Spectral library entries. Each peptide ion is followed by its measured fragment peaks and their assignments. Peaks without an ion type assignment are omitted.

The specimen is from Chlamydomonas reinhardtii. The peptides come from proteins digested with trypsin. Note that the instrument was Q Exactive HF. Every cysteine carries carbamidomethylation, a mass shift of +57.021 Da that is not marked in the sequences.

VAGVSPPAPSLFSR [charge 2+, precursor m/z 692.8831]
[
171.112 <0.013> b2
228.134 <0.048> b3
315.167 <0.011> internal-AGVS
414.237 <0.011> b5
689.358 <0.016> y6-NH3
706.386 <0.139> y6
777.426 <0.055> y7
874.476 <0.451> y8
954.507 <0.055> y9-NH3
971.528 <1.000> y9
1058.559 <0.666> y10
1214.645 <0.069> y12
]
Reliability: 0.99

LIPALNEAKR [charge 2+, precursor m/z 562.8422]
[
169.097 <0.025> internal-PA
175.119 <0.062> y1
199.180 <0.047> a2
227.175 <0.014> b2
299.171 <0.012> internal-ALN
365.717 <0.017> y6++
374.251 <0.018> y3
401.229 <0.027> y7++
525.269 <0.021> internal-PALNE
617.332 <0.120> y5
730.421 <0.263> y6
801.458 <0.229> y7
898.509 <1.000> y8
]
Reliability: 0.99

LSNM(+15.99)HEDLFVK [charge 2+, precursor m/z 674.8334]
[
110.072 <0.078> imm(H)
120.081 <0.083> imm(F)
129.102 <0.145> y1-H2O
147.113 <0.195> y1
173.129 <0.101> a2
183.113 <0.034> b2-H2O
201.123 <0.102> b2
246.182 <0.189> y2
297.154 <0.033> b3-H2O
315.166 <0.079> b3
393.251 <0.062> y3
444.234 <0.111> y7++
506.336 <0.085> y4
750.397 <0.159> y6
843.329 <0.388> b7
956.414 <1.000> b8
]
Reliability: 0.99